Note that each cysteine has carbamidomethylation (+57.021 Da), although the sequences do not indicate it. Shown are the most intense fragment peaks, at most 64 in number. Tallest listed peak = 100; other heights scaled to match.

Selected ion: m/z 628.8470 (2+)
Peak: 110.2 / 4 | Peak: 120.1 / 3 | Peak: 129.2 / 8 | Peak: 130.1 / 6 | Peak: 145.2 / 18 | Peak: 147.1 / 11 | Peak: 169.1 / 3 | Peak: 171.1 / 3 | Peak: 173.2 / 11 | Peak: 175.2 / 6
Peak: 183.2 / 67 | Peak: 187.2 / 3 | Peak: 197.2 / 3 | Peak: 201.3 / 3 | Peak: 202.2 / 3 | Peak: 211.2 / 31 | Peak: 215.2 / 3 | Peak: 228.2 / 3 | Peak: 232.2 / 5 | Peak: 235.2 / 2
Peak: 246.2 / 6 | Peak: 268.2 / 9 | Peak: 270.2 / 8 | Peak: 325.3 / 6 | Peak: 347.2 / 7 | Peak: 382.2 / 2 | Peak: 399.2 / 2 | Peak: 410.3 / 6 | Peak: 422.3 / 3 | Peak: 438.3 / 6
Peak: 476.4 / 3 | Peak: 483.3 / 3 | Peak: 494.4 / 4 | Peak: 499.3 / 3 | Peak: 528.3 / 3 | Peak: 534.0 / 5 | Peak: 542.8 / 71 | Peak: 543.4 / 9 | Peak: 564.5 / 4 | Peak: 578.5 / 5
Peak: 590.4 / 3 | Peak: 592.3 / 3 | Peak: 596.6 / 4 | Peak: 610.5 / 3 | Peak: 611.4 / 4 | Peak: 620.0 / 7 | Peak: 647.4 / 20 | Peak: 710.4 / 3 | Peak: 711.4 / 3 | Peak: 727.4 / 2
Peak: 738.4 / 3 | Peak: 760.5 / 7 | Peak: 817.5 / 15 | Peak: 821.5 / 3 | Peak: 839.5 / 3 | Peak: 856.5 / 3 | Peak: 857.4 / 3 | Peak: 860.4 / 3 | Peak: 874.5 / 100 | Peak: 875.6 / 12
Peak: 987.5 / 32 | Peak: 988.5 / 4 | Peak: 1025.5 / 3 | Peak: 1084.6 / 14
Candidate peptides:
* TAPLGGLGNETVK	99%
Chemical formula: C54H93N15O19 | Monoisotopic mass: 1255.6772 Da | Error: +1.8 ppm | Share of listed intensity explained: 60% | Bonds covered: 12 of 12 | Source protein: Uncharacterized protein (SPN3US_0022, G5DEB5) | Residues: 21-33 | Organism: Salmonella phage | Observed mass: 1255.679 Da | Residues whose order the peaks leave open: none
Peak identities:
Peak: 110.2 / 4 (none) | Peak: 120.1 / 3 (none) | Peak: 129.2 / 8 (y1-18) | Peak: 130.1 / 6 (none) | Peak: 145.2 / 18 (a2) | Peak: 147.1 / 11 (y1) | Peak: 169.1 / 3 (none) | Peak: 171.1 / 3 (none) | Peak: 173.2 / 11 (b2) | Peak: 175.2 / 6 (none)
Peak: 183.2 / 67 (none) | Peak: 187.2 / 3 (none) | Peak: 197.2 / 3 (none) | Peak: 201.3 / 3 (none) | Peak: 202.2 / 3 (none) | Peak: 211.2 / 31 (none) | Peak: 215.2 / 3 (none) | Peak: 228.2 / 3 (y2-18) | Peak: 232.2 / 5 (none) | Peak: 235.2 / 2 (none)
Peak: 246.2 / 6 (y2) | Peak: 268.2 / 9 (none) | Peak: 270.2 / 8 (b3) | Peak: 325.3 / 6 (none) | Peak: 347.2 / 7 (y3) | Peak: 382.2 / 2 (none) | Peak: 399.2 / 2 (none) | Peak: 410.3 / 6 (none) | Peak: 422.3 / 3 (b5-18) | Peak: 438.3 / 6 (none)
Peak: 476.4 / 3 (y4) | Peak: 483.3 / 3 (none) | Peak: 494.4 / 4 (y10^2+) | Peak: 499.3 / 3 (none) | Peak: 528.3 / 3 (none) | Peak: 534.0 / 5 (none) | Peak: 542.8 / 71 (y11^2+) | Peak: 543.4 / 9 (none) | Peak: 564.5 / 4 (none) | Peak: 578.5 / 5 (y12^2+)
Peak: 590.4 / 3 (y5) | Peak: 592.3 / 3 (b7-18) | Peak: 596.6 / 4 (none) | Peak: 610.5 / 3 (b7) | Peak: 611.4 / 4 (none) | Peak: 620.0 / 7 (none) | Peak: 647.4 / 20 (y6) | Peak: 710.4 / 3 (none) | Peak: 711.4 / 3 (none) | Peak: 727.4 / 2 (none)
Peak: 738.4 / 3 (none) | Peak: 760.5 / 7 (y7) | Peak: 817.5 / 15 (y8) | Peak: 821.5 / 3 (none) | Peak: 839.5 / 3 (none) | Peak: 856.5 / 3 (y9-18) | Peak: 857.4 / 3 (none) | Peak: 860.4 / 3 (none) | Peak: 874.5 / 100 (y9) | Peak: 875.6 / 12 (y9 iso1)
Peak: 987.5 / 32 (y10) | Peak: 988.5 / 4 (y10 iso1) | Peak: 1025.5 / 3 (none) | Peak: 1084.6 / 14 (y11)

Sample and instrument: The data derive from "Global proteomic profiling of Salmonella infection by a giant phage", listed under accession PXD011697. Sampled organism(s): Salmonella phage SPN3US. Sample details: material: cells; medium: M9CA medium with glucose. The peptides result from digestion with trypsin. These spectra were measured on Orbitrap Fusion Lumos. Low-resolution MS/MS; allow 0.5 m/z on fragment masses.